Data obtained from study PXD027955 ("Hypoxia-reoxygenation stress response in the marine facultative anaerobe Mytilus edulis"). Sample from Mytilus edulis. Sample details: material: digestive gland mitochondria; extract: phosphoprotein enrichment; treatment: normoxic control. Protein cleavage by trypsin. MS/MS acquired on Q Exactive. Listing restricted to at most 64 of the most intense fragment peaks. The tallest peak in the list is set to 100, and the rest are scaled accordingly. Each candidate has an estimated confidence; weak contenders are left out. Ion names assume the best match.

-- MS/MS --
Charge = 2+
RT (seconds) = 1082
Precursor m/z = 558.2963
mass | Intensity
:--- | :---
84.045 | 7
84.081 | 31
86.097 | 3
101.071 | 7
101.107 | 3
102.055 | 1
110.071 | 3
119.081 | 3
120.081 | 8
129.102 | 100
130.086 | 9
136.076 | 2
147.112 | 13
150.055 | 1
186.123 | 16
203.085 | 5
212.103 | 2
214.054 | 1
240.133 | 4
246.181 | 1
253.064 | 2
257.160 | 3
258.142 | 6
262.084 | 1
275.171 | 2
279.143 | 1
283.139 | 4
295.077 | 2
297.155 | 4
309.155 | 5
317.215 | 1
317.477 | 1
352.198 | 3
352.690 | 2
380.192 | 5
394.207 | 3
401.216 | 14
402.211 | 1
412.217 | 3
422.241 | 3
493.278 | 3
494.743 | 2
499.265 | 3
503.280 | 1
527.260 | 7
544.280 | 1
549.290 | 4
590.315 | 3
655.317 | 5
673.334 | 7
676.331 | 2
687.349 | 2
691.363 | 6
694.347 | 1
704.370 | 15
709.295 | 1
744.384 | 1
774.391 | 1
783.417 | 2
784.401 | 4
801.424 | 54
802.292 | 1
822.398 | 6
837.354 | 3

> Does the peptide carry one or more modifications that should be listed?
No, nothing to report.

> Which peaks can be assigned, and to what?
147.112: y1; 275.171: y2; 422.241: y3; 493.278: y4; 704.370: y6; 352.690: y6^2; 801.424: y7; 401.216: y7^2; 412.217: b4; 694.347: b7; 129.102: y1-H2O; 130.086: y1-NH3; 257.160: y2-H2O; 258.142: y2-NH3; 687.349: y6-NH3; 784.401: y7-NH3; 297.155: b3-H2O; 394.207: b4-H2O; 102.055: a1; 549.290: prec-H2O^2; 283.139: internal PNA; 309.155: internal PPN; 380.192: internal PPNA; 527.260: internal PPNAF; 655.317: internal PPNAFQ; 84.045: immonium E-H2O; 84.081: immonium K-NH3; 101.071: immonium Q; 101.107: immonium K; 120.081: immonium F

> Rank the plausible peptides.
1. EGKPPNAFQK [high]
Apparently also in the isolation window: M(ox)M(ox)MTSGEAVK/2 at m/z 558.74, with 246.181: y2; 295.077: b2; 317.215: y3; 503.280: y5; 590.315: y6; 691.363: y7; 822.398: y8